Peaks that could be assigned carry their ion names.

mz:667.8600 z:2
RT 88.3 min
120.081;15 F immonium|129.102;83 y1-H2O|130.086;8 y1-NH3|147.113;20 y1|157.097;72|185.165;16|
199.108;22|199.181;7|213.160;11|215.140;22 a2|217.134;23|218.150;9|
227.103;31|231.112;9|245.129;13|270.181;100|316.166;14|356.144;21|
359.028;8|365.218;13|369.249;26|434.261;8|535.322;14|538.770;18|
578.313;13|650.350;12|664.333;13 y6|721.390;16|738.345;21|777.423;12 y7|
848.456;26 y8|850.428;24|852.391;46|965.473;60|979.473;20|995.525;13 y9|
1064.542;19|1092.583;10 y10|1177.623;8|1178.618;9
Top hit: EIPFALGMTIDK
Est. probability: 90%
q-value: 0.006
From protein: DNA polymerase III subunit alpha (dnaE, Q180P3)
Taxon: Clostridioides difficile

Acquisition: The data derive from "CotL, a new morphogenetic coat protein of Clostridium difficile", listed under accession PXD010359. organism=Clostridioides difficile 630. Sample conditions: strain: 630; material: spores; extract: total spore proteins, urea 8 M. The digest was prepared with trypsin. Tandem mass spectra were obtained on Q Exactive HF by means of HCD fragmentation.